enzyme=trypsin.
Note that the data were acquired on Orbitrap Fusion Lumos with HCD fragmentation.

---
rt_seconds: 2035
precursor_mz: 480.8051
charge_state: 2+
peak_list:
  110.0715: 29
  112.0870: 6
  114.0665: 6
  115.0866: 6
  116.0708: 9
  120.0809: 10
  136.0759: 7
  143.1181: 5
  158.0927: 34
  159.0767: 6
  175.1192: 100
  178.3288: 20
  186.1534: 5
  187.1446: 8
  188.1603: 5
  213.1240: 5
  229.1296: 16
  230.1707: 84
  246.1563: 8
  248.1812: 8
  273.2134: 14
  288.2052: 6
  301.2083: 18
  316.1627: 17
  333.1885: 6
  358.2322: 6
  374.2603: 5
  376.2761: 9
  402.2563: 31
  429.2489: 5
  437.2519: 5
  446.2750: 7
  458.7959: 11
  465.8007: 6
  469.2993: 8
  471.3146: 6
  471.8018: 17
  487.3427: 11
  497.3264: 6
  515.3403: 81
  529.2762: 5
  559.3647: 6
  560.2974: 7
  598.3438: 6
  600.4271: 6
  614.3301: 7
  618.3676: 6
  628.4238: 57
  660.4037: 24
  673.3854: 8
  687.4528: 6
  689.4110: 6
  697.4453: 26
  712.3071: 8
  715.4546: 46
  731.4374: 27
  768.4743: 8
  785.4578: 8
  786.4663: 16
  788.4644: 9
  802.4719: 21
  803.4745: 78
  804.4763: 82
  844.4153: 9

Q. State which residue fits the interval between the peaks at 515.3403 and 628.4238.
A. Subtraction gives 113.0835, which matches the residue mass of leucine or isoleucine (L/I) (113.0841).

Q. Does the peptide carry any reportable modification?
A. Yes. Modification(s): a TMT 6/10/11-plex tag on the N-terminus.

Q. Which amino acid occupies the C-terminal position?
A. R (arginine).

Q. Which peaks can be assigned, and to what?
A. 175.1192: y1 | 246.1563: y2 | 333.1885: y3 | 446.2750: y4 | 660.4037: y6 | 301.2083: b1 | 402.2563: b2 | 515.3403: b3 | 628.4238: b4 | 715.4546: b5 | 158.0927: y1-NH3 | 229.1296: y2-NH3 | 316.1627: y3-NH3 | 429.2489: y4-NH3 | 497.3264: b3-H2O | 697.4453: b5-H2O | 768.4743: b6-H2O | 273.2134: a1 | 374.2603: a2 | 487.3427: a3 | 600.4271: a4 | 471.8018: prec-H2O²⁺ | 159.0767: internal SA | 112.0870: immonium R-NH3 | 230.1707: whole tag

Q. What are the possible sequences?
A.
1. [TMT6plex]-ATLLSAR | firm